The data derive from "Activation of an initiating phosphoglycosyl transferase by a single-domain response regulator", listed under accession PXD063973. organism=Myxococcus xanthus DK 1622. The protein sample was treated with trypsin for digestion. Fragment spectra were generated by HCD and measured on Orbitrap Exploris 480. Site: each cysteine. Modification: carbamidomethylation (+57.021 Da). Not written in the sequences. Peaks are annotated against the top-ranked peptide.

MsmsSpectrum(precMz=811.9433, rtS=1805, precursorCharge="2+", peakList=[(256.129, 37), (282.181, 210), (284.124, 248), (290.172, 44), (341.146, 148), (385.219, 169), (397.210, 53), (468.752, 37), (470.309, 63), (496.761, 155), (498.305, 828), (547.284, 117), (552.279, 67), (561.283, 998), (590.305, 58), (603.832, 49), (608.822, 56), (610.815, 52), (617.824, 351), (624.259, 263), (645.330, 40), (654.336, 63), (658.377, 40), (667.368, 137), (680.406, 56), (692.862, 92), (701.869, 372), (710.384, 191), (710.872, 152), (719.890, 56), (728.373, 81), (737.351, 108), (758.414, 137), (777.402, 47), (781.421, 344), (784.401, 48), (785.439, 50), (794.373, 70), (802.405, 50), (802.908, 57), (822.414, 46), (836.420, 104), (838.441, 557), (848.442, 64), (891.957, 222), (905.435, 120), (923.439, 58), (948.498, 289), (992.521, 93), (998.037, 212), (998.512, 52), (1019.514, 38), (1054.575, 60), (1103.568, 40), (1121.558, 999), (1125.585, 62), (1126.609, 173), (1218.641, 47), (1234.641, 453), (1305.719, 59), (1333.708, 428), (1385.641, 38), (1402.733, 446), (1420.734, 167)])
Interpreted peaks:
290.172 y3 +SIA
785.439 y8
1125.585 y12
385.219 b3 +RVE
498.305 b4 +I
710.384 b6 +PD
781.421 b7 +A
838.441 b8 +G
992.521 b10 +PG
496.761 b10++
1121.558 b11 +E
561.283 b11++
1234.641 b12 +I
617.824 b12++
1333.708 b13 +V
1420.734 b14 +S
710.872 b14++
552.279 b11-H2O++
608.822 b12-H2O++
1402.733 b14-H2O
701.869 b14-H2O++
758.414 b15-H2O++
470.309 a4
1305.719 a13
284.124 internal PDA
341.146 internal PDAG
397.210 internal IPDA
Match: RVEIPDAGPGEIVSIA (firm, 99%)
Modifications: none
Formula: C71H119N19O24
Intensity explained: 70%
Bond coverage: 10 of 15
Organism: Myxococcus xanthus
Neutral mass: 1621.872 Da
Cleavage: one end was not made by the enzyme